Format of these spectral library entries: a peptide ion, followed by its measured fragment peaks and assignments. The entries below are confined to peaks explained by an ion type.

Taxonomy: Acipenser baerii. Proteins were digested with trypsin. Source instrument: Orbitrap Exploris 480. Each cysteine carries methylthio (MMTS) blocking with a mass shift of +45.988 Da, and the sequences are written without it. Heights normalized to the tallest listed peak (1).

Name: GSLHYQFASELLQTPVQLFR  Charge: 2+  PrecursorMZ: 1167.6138
```text
[110.071,0.420] = imm H
[175.118,0.092] = y1
[223.155,0.021] = int LH-CO
[240.135,0.013] = b3-H2O
[251.150,0.028] = int LH
[273.135,0.043] = int HY-CO
[292.130,0.020] = int YQ
[301.129,0.092] = int HY
[322.191,0.056] = y2
[325.187,0.020] = int PVQ
[367.208,0.277] = a4
[377.193,0.024] = b4-H2O
[395.203,0.479] = b4
[429.190,0.058] = int HYQ
[435.271,0.054] = y3
[530.272,0.256] = a5
[540.255,0.046] = b5-H2O
[542.271,0.015] = int LHYQ
[546.306,0.010] = y4-NH3
[558.266,0.404] = b5
[563.330,0.064] = y4
[658.329,0.058] = a6
[668.314,0.052] = b6-H2O
[686.325,0.340] = b6
[742.424,0.035] = y6-NH3
[759.451,0.448] = y6
[788.385,0.025] = b14(2+)
[805.398,0.089] = a7
[833.394,0.227] = b7
[843.473,0.018] = y7-NH3
[860.499,0.290] = y7
[876.437,0.043] = a8
[886.417,0.035] = b8-H2O
[904.431,0.206] = b8
[971.527,0.047] = y8-NH3
[988.557,0.310] = y8
[1101.651,0.293] = y9
[1120.505,0.135] = b10
[1214.727,0.283] = y10
[1233.588,0.172] = b11
[1318.678,0.022] = a12
[1325.760,0.022] = y11-H2O
[1343.764,0.191] = y11
[1346.666,0.124] = b12
[1412.787,0.034] = y12-H2O
[1430.799,0.505] = y12
[1474.731,0.103] = b13
[1501.837,0.527] = y13
[1557.777,0.048] = b14-H2O
[1575.777,0.082] = b14
[1648.905,0.490] = y14
[1759.934,0.112] = y15-NH3
[1776.964,0.421] = y15
[1940.042,0.273] = y16
[2059.075,0.062] = y17-H2O
[2077.087,0.291] = y17
[2190.168,0.038] = y18
[2334.231,1.000] = prec
```
ID confidence: 99%

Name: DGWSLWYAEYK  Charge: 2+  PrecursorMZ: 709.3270
```text
[136.075,0.076] = imm Y
[145.061,0.029] = a2
[147.110,0.100] = y1
[159.091,1.000] = imm W
[201.123,0.040] = int SL
[235.107,0.039] = int YA
[244.109,0.022] = int GW
[246.125,0.022] = int WS-CO
[274.119,0.152] = int WS
[322.154,0.030] = int WY-CO
[331.141,0.026] = a3
[350.151,0.043] = int WY
[359.134,0.087] = b3
[364.151,0.051] = int YAE
[387.204,0.051] = int WSL
[428.156,0.063] = b4-H2O
[439.218,0.065] = y3
[446.167,0.044] = b4
[510.256,0.166] = y4
[673.318,0.259] = y5
[859.399,0.313] = y6
[972.485,0.144] = y7
[1059.518,0.323] = y8
```
ID confidence: 99%

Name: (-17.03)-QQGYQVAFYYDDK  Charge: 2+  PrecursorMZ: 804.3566
```text
[101.070,0.124] = imm Q
[120.081,0.139] = imm F
[130.086,0.075] = y1-NH3
[136.076,1.000] = imm Y
[147.113,0.275] = y1
[191.118,0.028] = int AF-CO
[193.097,0.324] = int GY-CO
[212.102,0.036] = a2
[219.113,0.053] = int AF
[221.092,0.095] = int GY
[223.070,0.039] = b2-NH3
[262.140,0.358] = y2
[292.129,0.107] = int YQ
[297.120,0.482] = b3
[318.181,0.041] = int VAF
[327.133,0.068] = int YY
[349.151,0.128] = int QGY
[377.167,0.306] = y3
[382.177,0.098] = int AFY
[394.127,0.033] = int YDD
[432.188,0.601] = a4
[460.184,0.403] = b4
[477.210,0.137] = int QGYQ
[540.230,0.483] = y4
[570.228,0.067] = b5-H2O
[588.238,0.275] = b5
[687.309,0.314] = b6
[703.302,0.642] = y5
[758.345,0.069] = b7
[921.400,0.812] = y7
[1020.469,0.444] = y8
[1131.504,0.201] = y9-NH3
[1148.533,0.151] = y9
```
ID confidence: 99%